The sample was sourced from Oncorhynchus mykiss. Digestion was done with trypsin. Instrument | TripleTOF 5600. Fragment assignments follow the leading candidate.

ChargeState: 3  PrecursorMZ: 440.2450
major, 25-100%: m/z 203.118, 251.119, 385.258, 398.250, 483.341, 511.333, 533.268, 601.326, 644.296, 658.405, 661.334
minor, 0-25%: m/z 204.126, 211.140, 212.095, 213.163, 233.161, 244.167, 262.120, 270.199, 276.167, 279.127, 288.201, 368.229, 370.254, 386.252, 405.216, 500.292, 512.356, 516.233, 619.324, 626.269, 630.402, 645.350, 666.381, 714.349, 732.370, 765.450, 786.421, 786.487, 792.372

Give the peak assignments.
- 276.167: y2+ +TR
- 405.216: y3+ +E
- 533.268: y4+ +Q
- 661.334: y5+ +Q
- 398.250: b3+ +RLQ
- 511.333: b4+ +L
- 658.405: b5+ +F
- 516.233: y4-NH3+
- 644.296: y5-NH3+
- 370.254: a3+
- 483.341: a4+

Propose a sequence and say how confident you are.
RLQLFQQETR
How sure: secure, 99%